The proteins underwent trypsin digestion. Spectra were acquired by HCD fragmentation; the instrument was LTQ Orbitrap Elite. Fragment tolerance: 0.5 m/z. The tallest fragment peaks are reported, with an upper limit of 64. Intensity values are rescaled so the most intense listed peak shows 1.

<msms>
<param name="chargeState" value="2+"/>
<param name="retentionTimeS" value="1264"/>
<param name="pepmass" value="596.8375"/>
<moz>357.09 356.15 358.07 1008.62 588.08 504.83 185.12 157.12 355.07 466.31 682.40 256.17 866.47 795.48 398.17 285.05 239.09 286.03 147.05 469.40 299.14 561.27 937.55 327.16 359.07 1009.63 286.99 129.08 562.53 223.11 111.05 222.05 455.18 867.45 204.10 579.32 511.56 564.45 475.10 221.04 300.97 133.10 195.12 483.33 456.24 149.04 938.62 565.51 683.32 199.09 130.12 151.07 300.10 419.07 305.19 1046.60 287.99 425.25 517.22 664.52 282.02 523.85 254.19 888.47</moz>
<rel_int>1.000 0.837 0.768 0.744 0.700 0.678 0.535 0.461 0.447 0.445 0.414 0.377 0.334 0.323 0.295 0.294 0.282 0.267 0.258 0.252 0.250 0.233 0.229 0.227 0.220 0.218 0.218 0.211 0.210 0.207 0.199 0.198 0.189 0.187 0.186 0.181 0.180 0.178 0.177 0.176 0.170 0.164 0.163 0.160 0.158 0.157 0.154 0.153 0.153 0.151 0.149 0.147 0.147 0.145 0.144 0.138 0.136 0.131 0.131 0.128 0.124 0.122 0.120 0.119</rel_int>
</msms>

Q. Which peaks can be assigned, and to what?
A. 147.05 -> y_1 +K; 466.31 -> y_3 +YR; 682.40 -> y_5 +TD; 795.48 -> y_6 +L; 866.47 -> y_7 +A; 937.55 -> y_8 +A; 469.40 -> y_8++; 1008.62 -> y_9 +A; 504.83 -> y_9++; 561.27 -> y_10++ +I; 185.12 -> b_2 +AI; 256.17 -> b_3 +A; 327.16 -> b_4 +A; 1046.60 -> b_10; 129.08 -> y_1-H2O; 157.12 -> a_2; 299.14 -> a_4; 483.33 -> a_6; 398.17 -> b_5 or y_6++; 588.08 -> parent-H2O++; 683.32 -> y_5 M+1; 867.45 -> y_7 M+1; 938.62 -> y_8 M+1; 1009.63 -> y_9 M+1

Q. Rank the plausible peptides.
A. AIAAALTDYRK
Assignment confidence: 0.99
Other contenders: -

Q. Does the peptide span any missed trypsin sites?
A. 1 (after R10).

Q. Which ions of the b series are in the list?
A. b2, b3, b4 and b10.

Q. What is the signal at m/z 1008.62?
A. m/z 1008.62 corresponds to y_9, i.e. the last 9 residues (AAALTDYRK), charge 1+.